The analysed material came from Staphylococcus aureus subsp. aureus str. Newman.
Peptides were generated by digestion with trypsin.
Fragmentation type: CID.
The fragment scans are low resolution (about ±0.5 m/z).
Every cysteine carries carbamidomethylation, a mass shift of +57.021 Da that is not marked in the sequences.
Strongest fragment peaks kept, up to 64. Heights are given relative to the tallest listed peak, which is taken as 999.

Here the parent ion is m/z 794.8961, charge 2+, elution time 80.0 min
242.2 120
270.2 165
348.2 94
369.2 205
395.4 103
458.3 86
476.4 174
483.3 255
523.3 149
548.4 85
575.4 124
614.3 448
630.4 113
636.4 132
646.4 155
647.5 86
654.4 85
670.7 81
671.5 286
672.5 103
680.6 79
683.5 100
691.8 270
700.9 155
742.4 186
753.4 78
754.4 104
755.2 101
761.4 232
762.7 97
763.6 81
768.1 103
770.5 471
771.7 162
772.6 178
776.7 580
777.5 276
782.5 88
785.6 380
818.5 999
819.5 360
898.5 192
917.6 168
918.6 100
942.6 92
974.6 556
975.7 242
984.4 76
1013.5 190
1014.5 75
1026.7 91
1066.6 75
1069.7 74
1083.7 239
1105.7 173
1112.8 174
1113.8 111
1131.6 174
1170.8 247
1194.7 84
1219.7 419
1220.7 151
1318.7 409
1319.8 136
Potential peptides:
  TSTESGQVYLQFTK: very likely, 90%
Mods: none
Calculated monoisotopic mass: 1587.7781 Da
Error: -0.3 ppm
Explained intensity: 15%
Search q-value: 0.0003
Taxon: Staphylococcus aureus
Residues the ladder does not order: T1-S2, T3-E4, V8-Y9, F12-K14
Ions assigned:
395.4 y3
523.3 y4
636.4 y5
700.9 y12^2
782.5 y6-17
785.6 p-18^2
898.5 y7
1026.7 y8
1083.7 y9
1170.8 y10
1194.7 b11